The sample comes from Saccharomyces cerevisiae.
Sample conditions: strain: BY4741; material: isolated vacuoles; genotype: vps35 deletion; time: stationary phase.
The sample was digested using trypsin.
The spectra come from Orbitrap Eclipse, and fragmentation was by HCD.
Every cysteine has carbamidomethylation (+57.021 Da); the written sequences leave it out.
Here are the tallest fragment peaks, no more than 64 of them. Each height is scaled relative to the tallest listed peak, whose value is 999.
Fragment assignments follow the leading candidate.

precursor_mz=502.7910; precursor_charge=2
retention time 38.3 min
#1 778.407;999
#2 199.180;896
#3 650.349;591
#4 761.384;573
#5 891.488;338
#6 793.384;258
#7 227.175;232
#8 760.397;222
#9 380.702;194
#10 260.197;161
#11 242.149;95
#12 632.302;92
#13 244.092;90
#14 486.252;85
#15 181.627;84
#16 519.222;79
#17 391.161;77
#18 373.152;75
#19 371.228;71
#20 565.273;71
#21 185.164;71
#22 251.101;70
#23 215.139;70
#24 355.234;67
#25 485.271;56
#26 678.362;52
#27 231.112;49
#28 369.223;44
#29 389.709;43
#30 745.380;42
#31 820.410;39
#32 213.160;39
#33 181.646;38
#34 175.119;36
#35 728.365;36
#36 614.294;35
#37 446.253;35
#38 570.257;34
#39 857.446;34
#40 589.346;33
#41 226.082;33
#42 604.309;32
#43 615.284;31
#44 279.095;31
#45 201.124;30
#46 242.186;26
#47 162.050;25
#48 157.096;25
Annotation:
y(2): 260.20
y(5): 650.35
y(6): 778.41
y(6)++: 389.71
y(7): 891.49
y(7)++: 446.25
b(2): 227.18
b(3): 355.23
b(6): 745.38
y(2)-H2O: 242.19
y(3)-H2O: 371.23
y(4)-NH3: 486.25
y(6)-H2O: 760.40
y(6)-NH3: 761.38
y(6)-H2O++: 380.70
b(4)-NH3: 485.27
b(6)-NH3: 728.37
a(2): 199.18
internal-NE-H2O: 226.08
internal-LQ: 242.15
internal-NE: 244.09
internal-FNE-H2O: 373.15
internal-FNE: 391.16
internal-QFNE: 519.22
Sequence: LLQFNELK
Conf.: fairly high
Mods: none
Molecular formula: C47H77N11O13
Calculated mass: 1003.5702 Da
Mass error: -2.8 ppm
Explained intensity: 79%
Cleavages seen: 4 of 7
Organism: Saccharomyces cerevisiae
Precursor neutral mass: 1003.567 Da